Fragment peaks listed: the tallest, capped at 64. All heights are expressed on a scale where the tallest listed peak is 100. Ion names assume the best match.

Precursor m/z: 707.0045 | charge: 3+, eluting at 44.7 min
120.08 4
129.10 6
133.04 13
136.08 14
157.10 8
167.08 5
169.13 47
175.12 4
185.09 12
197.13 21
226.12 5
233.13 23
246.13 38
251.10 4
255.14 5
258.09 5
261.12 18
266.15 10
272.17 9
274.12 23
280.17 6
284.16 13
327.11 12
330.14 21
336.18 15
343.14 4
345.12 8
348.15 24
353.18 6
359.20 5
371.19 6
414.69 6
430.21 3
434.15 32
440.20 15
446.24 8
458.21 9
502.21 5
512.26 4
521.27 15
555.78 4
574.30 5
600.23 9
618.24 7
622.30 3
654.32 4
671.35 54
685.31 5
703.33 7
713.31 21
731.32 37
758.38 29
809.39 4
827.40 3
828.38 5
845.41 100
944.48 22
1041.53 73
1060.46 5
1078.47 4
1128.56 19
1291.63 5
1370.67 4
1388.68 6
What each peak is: 175.12: y1, 272.17: y2, 359.20: y3, 446.24: y4, 574.30: y5, 671.35: y6, 336.18: y6^2+, 758.38: y7, 845.41: y8, 944.48: y9, 1041.53: y10, 521.27: y10^2+, 1128.56: y11, 1291.63: y12, 1388.68: y13, 274.12: b2, 434.15: b3, 618.24: b5, 731.32: b6, 1078.47: b9, 255.14: y2-17, 654.32: y6-17, 827.40: y8-18, 512.26: y10-18^2+, 555.78: y11-18^2+, 1370.67: y13-18, 600.23: b5-18, 713.31: b6-18, 1060.46: b9-18, 133.04: a1, 246.13: a2, 703.33: a6, 157.10: PS-28 internal, 167.08: PS-18 internal, 169.13: PV-28 internal, 185.09: PS internal, 197.13: PV internal, 226.12: PQ internal, 233.13: PY-28 internal, 251.10: YS internal, 258.09: C[Carbamidomethyl]P internal, 261.12: PY internal, 266.15: SPV-18 internal, 284.16: SPV internal, 327.11: C[Carbamidomethyl]PS-18 internal, 330.14: PYS-18 internal, 345.12: C[Carbamidomethyl]PS internal, 348.15: PYS internal, 371.19: SPVS internal, 458.21: IC[Carbamidomethyl]PS internal, 136.08: Y immonium
Call: C[Carbamidomethyl]IC[Carbamidomethyl]PSLPYSPVSSPQSSPR, 99%
Modified residues: carbamidomethylation on C1 and carbamidomethylation on C3
Formula: C90H143N25O30S2
Monoisotopic mass: 2117.9874 Da
Precursor error: +2.0 ppm
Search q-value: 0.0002
Source protein: Calcium/calmodulin-dependent protein kinase kinase 2 (CAMKK2, Q96RR4)
Neutral mass: 2117.992 Da
Residues whose order the peaks leave open: C1-I2, P4-S5

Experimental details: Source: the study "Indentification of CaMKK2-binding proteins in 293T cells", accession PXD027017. Species: Homo sapiens. Conditions of this sample: strain: HEK293T; material: cells; genotype: overexpression of Flag-CaMKK2; treatment: pull-down with bait Flag-CaMKK2; extract: anti-Flag immunoprecipitate. The proteins had been digested by trypsin. Spectra were recorded on Q Exactive using HCD fragmentation.